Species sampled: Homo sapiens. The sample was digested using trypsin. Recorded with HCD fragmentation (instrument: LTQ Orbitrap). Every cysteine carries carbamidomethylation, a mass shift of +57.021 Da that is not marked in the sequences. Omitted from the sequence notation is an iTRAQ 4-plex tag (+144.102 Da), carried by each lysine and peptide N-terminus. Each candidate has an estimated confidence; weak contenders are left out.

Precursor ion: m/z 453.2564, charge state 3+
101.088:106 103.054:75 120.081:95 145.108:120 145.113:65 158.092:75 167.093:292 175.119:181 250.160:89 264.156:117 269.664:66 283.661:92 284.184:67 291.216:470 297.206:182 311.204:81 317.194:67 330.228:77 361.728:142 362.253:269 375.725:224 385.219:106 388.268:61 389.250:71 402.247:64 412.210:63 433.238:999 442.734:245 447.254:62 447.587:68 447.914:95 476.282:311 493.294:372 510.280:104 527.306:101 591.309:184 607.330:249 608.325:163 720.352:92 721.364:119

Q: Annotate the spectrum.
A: immonium F at 120.081; y1 at 291.216; b3 2+ at 311.204; y2 at 362.253; b4 2+ at 375.725; b5 2+ at 433.238; parent-H2O 3+ at 447.254; parent-H2O 3+ isotope at 447.587; y3 at 493.294; y4 at 608.325

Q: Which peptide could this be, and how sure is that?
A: GKFEDMAK (0.99)

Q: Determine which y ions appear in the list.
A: y1, y2, y3 and y4.